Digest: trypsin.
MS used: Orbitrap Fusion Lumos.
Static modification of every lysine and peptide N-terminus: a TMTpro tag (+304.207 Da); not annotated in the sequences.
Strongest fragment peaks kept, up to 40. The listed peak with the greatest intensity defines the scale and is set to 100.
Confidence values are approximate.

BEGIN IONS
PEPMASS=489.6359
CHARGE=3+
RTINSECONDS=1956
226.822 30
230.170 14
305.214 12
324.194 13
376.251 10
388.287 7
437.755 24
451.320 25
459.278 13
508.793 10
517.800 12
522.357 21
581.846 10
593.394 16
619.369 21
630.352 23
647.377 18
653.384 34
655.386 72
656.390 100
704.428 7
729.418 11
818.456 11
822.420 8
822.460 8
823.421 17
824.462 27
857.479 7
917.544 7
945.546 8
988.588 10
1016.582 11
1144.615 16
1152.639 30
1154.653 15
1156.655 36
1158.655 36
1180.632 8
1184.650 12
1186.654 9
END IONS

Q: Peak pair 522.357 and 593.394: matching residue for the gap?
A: The separation is 71.037, consistent with alanine (A) at residue mass 71.037.

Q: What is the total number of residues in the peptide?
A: It has 8 residues.

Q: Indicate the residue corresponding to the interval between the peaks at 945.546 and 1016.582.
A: A residue mass of 71.037, that of alanine (A), matches the observed gap of 71.036.

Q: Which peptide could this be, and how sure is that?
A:
- RGEVQAAK [confident, 99%]

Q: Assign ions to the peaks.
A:
whole tag 305.214
b3++ 324.194
b5++ 437.755
y1 451.320
b7++ 508.793
y2 522.357
y3 593.394
b3-NH3 630.352
b3 647.377
y4-NH3 704.428
b4-NH3 729.418
b5-NH3 857.479
a6 917.544
b6 945.546
y7-H2O 988.588
b7 1016.582